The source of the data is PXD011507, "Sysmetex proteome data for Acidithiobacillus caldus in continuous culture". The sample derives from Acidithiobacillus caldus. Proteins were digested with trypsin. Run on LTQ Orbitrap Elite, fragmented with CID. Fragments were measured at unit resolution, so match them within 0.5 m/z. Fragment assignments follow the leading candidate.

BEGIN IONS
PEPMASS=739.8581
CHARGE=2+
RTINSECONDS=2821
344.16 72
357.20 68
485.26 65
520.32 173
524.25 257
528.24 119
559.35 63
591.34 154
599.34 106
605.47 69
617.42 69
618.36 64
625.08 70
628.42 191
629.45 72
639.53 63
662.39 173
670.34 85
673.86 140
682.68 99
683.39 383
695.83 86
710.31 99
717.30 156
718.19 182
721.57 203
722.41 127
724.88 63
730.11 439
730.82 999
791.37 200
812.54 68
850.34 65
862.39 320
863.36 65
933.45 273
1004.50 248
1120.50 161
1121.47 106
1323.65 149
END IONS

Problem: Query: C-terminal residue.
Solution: Histidine, i.e. H.

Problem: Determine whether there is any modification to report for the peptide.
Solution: No, there is none to report.

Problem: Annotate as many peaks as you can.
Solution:
* 520.32 = y5
* 591.34 = y6 +A
* 662.39 = y7 +A
* 791.37 = y8 +E
* 862.39 = y9 +A
* 933.45 = y10 +A
* 1004.50 = y11 +A
* 559.35 = y12++ +L
* 625.08 = y13++ +M
* 617.42 = b6
* 1323.65 = b14
* 344.16 = b3-H2O
* 528.24 = b5-H2O
* 599.34 = b6-H2O
* 670.34 = b7-H2O
* 730.82 = p-H2O++
* 863.36 = y9 isotope

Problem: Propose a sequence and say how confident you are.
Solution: ETMLAAAEAAGHGLH [confident, 99%]

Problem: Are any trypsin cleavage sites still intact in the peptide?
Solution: No missed cleavages.